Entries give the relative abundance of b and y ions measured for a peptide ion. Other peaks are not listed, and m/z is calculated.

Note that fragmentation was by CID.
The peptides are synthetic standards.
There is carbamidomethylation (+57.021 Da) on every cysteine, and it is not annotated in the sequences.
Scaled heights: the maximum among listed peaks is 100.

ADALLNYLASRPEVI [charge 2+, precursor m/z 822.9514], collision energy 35
(231.170 1) = y2|(258.108 1) = b3|(360.213 1) = y3|(371.193 1) = b4|(457.266 42) = y4|(484.277 3) = b5
(524.295 1) = y9^2|(581.317 2) = y10^2|(594.822 1) = b11^2|(598.320 2) = b6|(613.367 19) = y5|(637.859 1) = y11^2
(643.349 1) = b12^2|(694.401 1) = y12^2|(700.399 26) = y6|(707.870 4) = b13^2|(729.919 1) = y13^2|(757.404 50) = b14^2
(761.383 6) = b7|(771.436 21) = y7|(787.433 1) = y14^2|(874.467 7) = b8|(884.520 13) = y8|(945.504 12) = b9
(1032.536 10) = b10|(1047.583 6) = y9|(1161.626 11) = y10|(1188.637 100) = b11|(1274.710 4) = y11|(1285.690 1) = b12
(1387.794 1) = y12|(1414.733 2) = b13|(1513.801 1) = b14

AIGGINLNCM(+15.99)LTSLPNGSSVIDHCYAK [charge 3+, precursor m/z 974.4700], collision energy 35
(271.126 1) = y4^2|(299.171 2) = b4|(339.655 1) = y5^2|(381.213 3) = y3|(397.169 2) = y6^2|(412.255 4) = b5
(453.711 3) = y7^2|(503.245 2) = y8^2|(526.298 4) = b6|(541.244 3) = y4|(546.761 4) = y9^2|(590.277 2) = y10^2
(618.788 7) = y11^2|(639.382 5) = b7|(675.809 6) = y12^2|(678.303 11) = y5|(724.335 80) = y13^2|(753.425 9) = b8
(780.877 20) = y14^2|(793.330 35) = y6|(824.393 34) = y15^2|(906.414 16) = y7|(913.456 60) = b9|(931.459 22) = y17^2
(1005.482 20) = y8|(1060.491 6) = b10|(1084.992 55) = y19^2|(1092.514 12) = y9|(1142.014 100) = y20^2|(1173.575 11) = b11
(1179.546 7) = y10|(1191.083 5) = b23^2|(1198.556 75) = y21^2|(1236.568 6) = y11|(1271.098 7) = b24^2|(1274.623 10) = b12
(1312.119 25) = y23^2|(1340.630 11) = y24^2|(1350.611 4) = y12|(1361.655 9) = b13|(1369.141 83) = y25^2|(1388.149 12) = b26^2
(1425.683 1) = y26^2|(1447.663 23) = y13|(1474.739 20) = b14|(1560.748 1) = y14|(1571.792 1) = b15|(1647.780 1) = y15
(1685.835 2) = b16|(1742.856 1) = b17|(1748.827 3) = y16|(1861.911 1) = y17

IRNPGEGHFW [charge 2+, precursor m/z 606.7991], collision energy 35
(205.097 6) = y1|(270.192 4) = b2|(334.180 1) = b6^2|(338.148 1) = y5^2|(352.166 32) = y2|(362.690 1) = b7^2
(384.235 11) = b3|(415.185 1) = y7^2|(431.220 78) = b8^2|(472.206 1) = y8^2|(481.288 3) = b4|(489.224 5) = y3
(504.754 100) = b9^2|(538.310 5) = b5|(546.246 11) = y4|(550.257 4) = y9^2|(667.352 20) = b6|(675.289 1) = y5
(724.374 13) = b7|(732.310 2) = y6|(829.363 11) = y7|(861.433 50) = b8|(943.406 6) = y8|(1008.501 5) = b9
(1099.507 1) = y9

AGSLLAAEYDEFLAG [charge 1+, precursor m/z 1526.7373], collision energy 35
(442.266 1) = b5|(513.303 1) = b6|(584.340 1) = b7|(651.298 1) = y6|(713.383 4) = b8|(814.362 1) = y7
(876.446 4) = b9|(943.404 2) = y8|(991.473 7) = b10|(1014.441 1) = y9|(1085.479 2) = y10|(1120.516 16) = b11
(1198.563 1) = y11|(1267.584 43) = b12|(1311.647 1) = y12|(1380.668 71) = b13|(1398.679 1) = y13|(1451.705 100) = b14
(1455.700 1) = y14

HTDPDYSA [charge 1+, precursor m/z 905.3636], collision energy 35
(340.150 4) = y3|(354.141 44) = b3|(451.194 5) = b4|(455.177 1) = y4|(552.230 100) = y5|(566.221 90) = b5
(667.257 51) = y6|(729.284 65) = b6|(768.305 12) = y7|(816.316 76) = b7

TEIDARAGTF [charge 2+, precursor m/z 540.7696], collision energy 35
(166.086 7) = y1|(231.098 66) = b2|(267.134 5) = y2|(276.150 1) = y5^2|(324.155 3) = y3|(344.182 17) = b3
(369.182 1) = y7^2|(379.196 1) = b7^2|(395.193 8) = y4|(407.706 1) = b8^2|(425.725 16) = y8^2|(458.230 33) = b9^2
(459.209 17) = b4|(490.246 5) = y9^2|(530.246 6) = b5|(551.294 7) = y5|(622.331 18) = y6|(686.347 17) = b6
(737.358 48) = y7|(757.384 6) = b7|(814.405 7) = b8|(850.442 100) = y8|(915.453 12) = b9|(979.484 1) = y9

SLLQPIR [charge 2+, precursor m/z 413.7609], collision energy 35
(175.119 4) = y1|(201.123 34) = b2|(257.161 1) = y4^2|(288.203 1) = y2|(313.703 100) = y5^2|(370.245 3) = y6^2
(385.256 87) = y3|(442.266 22) = b4|(513.314 52) = y4|(539.319 1) = b5|(626.398 77) = y5|(652.403 5) = b6
(739.482 1) = y6

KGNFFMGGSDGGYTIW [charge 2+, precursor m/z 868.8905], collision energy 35
(300.167 2) = b3|(318.181 21) = y2|(419.229 7) = y3|(420.197 1) = b8^2|(447.235 7) = b4|(521.227 1) = b10^2
(578.248 3) = b12^2|(582.292 4) = y4|(594.303 30) = b5|(639.314 4) = y5|(659.780 8) = b13^2|(696.335 11) = y6
(710.304 64) = b14^2|(725.344 47) = b6|(766.846 100) = b15^2|(782.365 16) = b7|(811.362 5) = y7|(839.387 16) = b8
(898.394 4) = y8|(926.419 11) = b9|(955.416 7) = y9|(1012.437 22) = y10|(1041.446 14) = b10|(1098.467 9) = b11
(1143.478 13) = y11|(1155.489 11) = b12|(1290.546 6) = y12|(1318.552 41) = b13|(1419.600 62) = b14|(1437.614 2) = y13
(1532.684 19) = b15|(1551.657 2) = y14

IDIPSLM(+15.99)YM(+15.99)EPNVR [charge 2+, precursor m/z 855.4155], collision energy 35
(274.187 1) = y2|(342.202 1) = b3|(388.230 1) = y3|(439.255 1) = b4|(462.716 1) = y7^2|(485.283 8) = y4
(526.287 1) = b5|(536.234 1) = y8^2|(592.776 1) = y9^2|(614.326 3) = y5|(636.292 1) = y10^2|(639.371 1) = b6
(684.818 100) = y11^2|(741.360 18) = y12^2|(761.361 3) = y6|(786.407 2) = b7|(798.873 1) = y13^2|(924.424 6) = y7
(949.470 1) = b8|(1071.460 7) = y8|(1096.505 2) = b9|(1184.544 2) = y9|(1225.548 6) = b10|(1271.576 2) = y10
(1322.601 1) = b11|(1368.629 6) = y11|(1436.644 1) = b12|(1481.713 1) = y12|(1535.712 1) = b13

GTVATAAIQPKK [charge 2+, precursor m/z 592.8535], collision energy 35
(258.145 10) = b3|(275.208 6) = y2|(329.182 14) = b4|(372.261 80) = y3|(378.242 3) = y7^2|(428.766 10) = y8^2
(430.230 12) = b5|(464.285 54) = y9^2|(500.319 32) = y4|(501.267 15) = b6|(513.819 55) = y10^2|(519.801 1) = b11^2
(564.343 9) = y11^2|(572.304 18) = b7|(613.403 46) = y5|(684.440 88) = y6|(685.388 41) = b8|(755.477 91) = y7
(813.446 16) = b9|(856.525 100) = y8|(910.499 3) = b10|(927.562 51) = y9|(1026.631 2) = y10|(1038.594 11) = b11

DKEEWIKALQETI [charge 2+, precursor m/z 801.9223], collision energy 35
(233.150 4) = y2|(244.129 7) = b2|(362.192 7) = y3|(373.172 18) = b3|(401.193 1) = b6^2|(458.279 1) = y8^2
(465.240 1) = b7^2|(490.251 19) = y4|(502.214 22) = b4|(551.319 2) = y9^2|(557.301 5) = b9^2|(603.335 12) = y5
(621.330 14) = b10^2|(674.372 12) = y6|(680.361 6) = y11^2|(685.851 72) = b11^2|(688.294 45) = b5|(736.375 79) = b12^2
(744.409 63) = y12^2|(801.378 1) = b6|(802.467 4) = y7|(915.551 74) = y8|(929.473 49) = b7|(1000.510 35) = b8
(1101.630 62) = y9|(1113.594 100) = b9|(1230.673 33) = y10|(1241.652 59) = b10|(1359.715 32) = y11|(1370.695 20) = b11
(1471.743 1) = b12

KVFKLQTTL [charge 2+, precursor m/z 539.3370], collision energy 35
(228.171 11) = b2|(233.150 11) = y2|(334.197 7) = y3|(372.742 1) = b6^2|(375.239 14) = b3|(423.266 5) = b7^2
(462.256 11) = y4|(473.790 35) = b8^2|(475.289 1) = y8^2|(503.334 17) = b4|(575.340 6) = y5|(616.418 23) = b5
(703.435 17) = y6|(744.477 25) = b6|(845.524 19) = b7|(850.503 100) = y7|(946.572 2) = b8|(949.572 76) = y8

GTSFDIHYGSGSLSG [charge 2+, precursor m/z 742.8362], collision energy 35
(246.108 1) = b3|(276.155 7) = y3|(363.187 4) = y4|(393.177 3) = b4|(420.209 4) = y5|(461.209 1) = b8^2
(489.238 5) = y10^2|(507.241 9) = y6|(508.204 17) = b5|(533.235 2) = b10^2|(564.262 21) = y7|(605.262 24) = b12^2
(620.286 21) = y12^2|(621.288 34) = b6|(661.804 100) = b13^2|(663.802 47) = y13^2|(705.320 87) = b14^2|(714.326 17) = y14^2
(727.326 22) = y8|(758.347 25) = b7|(864.385 67) = y9|(921.410 24) = b8|(977.469 39) = y10|(978.432 38) = b9
(1065.464 25) = b10|(1092.496 38) = y11|(1122.485 14) = b11|(1209.517 43) = b12|(1239.564 7) = y12|(1322.601 28) = b13
(1326.596 6) = y13

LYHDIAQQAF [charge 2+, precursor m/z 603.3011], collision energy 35
(166.086 1) = y1|(237.123 7) = y2|(277.155 1) = b2|(357.184 1) = b6^2|(365.182 5) = y3|(414.214 2) = b3
(421.214 2) = b7^2|(465.227 7) = y8^2|(485.243 14) = b8^2|(493.241 4) = y4|(520.762 100) = b9^2|(529.241 4) = b4
(564.278 5) = y5|(642.325 9) = b5|(677.362 1) = y6|(713.362 11) = b6|(792.389 1) = y7|(841.420 17) = b7
(929.448 1) = y8|(969.479 16) = b8|(1040.516 8) = b9|(1092.511 1) = y9